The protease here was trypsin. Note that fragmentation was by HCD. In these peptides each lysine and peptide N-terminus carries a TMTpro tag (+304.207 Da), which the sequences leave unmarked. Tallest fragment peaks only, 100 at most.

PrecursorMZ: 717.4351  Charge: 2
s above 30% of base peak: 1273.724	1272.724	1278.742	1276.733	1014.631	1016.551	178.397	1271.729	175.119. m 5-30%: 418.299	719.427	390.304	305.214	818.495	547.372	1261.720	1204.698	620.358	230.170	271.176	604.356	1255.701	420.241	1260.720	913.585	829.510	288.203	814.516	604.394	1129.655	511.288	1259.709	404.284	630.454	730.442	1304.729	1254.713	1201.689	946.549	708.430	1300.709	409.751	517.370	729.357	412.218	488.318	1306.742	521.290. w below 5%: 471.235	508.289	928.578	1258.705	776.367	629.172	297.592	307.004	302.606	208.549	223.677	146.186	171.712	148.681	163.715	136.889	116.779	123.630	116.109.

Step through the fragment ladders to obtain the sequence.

Since the precursor at m/z 717.4351 has charge 2+, its neutral mass is 1432.856 Da.

y-ion ladder, read starting at the C-terminus, from H2O plus a proton (19.018):
y1 175.119: +156.101 = R
y2 288.203: +113.084 = L/I
y4 488.318: +200.115 = a mass that would fit L/I + S, or T + V
y(n) 814.516: +326.198 = residues left unassigned
y(n) 913.585: +99.069 = V
y(n) 1014.631: +101.046 = T
MH+ exceeds the last y ion by 419.23, corresponding to D with the terminal +304.21

b series, N-terminal residue first, counted from a proton (1.007):
b1 420.241: +419.234 = D with the terminal +304.21
b2 521.290: +101.049 = T
b3 620.358: +99.068 = V
b4 719.427: +99.069 = V
b5 818.495: +99.068 = V
b6 946.549: +128.054 = Q

So far the sequence reads DTVVVQ[200.115]LR, with masses in place of the unread parts. Read L as L or I.

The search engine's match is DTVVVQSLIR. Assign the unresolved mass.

SL weighs 200.116, for the gap of 200.115.
Whole peptide: calculated 1432.857 Da, measured 1432.856.

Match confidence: very high
Ions assigned: y1 = 175.12; y2-NH3 = 271.18; y2 = 288.20; whole tag = 305.21; b1 = 420.24; y4 = 488.32; b2 = 521.29; b3 = 620.36; prec-H2O++ = 708.43; b4 = 719.43; y7 = 814.52; b5 = 818.50; y8 = 913.59; b6 = 946.55; y9 = 1014.63; b7-NH3 = 1016.55